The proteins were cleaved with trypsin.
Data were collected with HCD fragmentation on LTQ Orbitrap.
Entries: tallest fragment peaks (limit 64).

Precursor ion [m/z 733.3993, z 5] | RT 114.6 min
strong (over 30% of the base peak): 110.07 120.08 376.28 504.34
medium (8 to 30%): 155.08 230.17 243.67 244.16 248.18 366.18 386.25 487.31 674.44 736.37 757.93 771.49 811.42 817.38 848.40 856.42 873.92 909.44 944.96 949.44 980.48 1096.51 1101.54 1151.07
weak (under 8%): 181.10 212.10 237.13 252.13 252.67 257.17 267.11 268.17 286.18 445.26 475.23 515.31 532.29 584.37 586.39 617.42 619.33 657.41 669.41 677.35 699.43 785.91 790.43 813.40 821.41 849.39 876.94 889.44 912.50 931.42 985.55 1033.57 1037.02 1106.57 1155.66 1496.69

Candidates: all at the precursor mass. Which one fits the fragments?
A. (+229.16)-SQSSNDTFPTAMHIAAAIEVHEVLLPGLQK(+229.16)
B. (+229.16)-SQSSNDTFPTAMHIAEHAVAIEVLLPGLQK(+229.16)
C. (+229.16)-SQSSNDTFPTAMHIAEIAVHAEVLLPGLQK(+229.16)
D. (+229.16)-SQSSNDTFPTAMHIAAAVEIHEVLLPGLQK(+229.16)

A, peptide (+229.16)-SQSSNDTFPTAMHIAAAIEVHEVLLPGLQK(+229.16).

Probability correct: 0.99
Annotation:
immonium H 110.07
immonium F 120.08
internal PG 155.08
tag ion 230.17
internal VH 237.13
y2-NH3²⁺ 244.16
y2²⁺ 252.67
internal HE 267.11
internal LPG 268.17
internal EVH 366.18
y1 376.28
y5²⁺ 386.25
b2 445.26
y2-NH3 487.31
y2 504.34
b3 532.29
y3 617.42
b4 619.33
y4-NH3 657.41
y4 674.44
y5 771.49
b21³⁺ 813.40
b13²⁺ 817.38
b6 848.40
b22³⁺ 856.42
b14²⁺ 873.92
b23³⁺ 889.44
b15²⁺ 909.44
b16²⁺ 944.96
b7 949.44
b17²⁺ 980.48
b18²⁺ 1037.02
b8 1096.51
b19²⁺ 1101.54
b20²⁺ 1151.07
b12 1496.69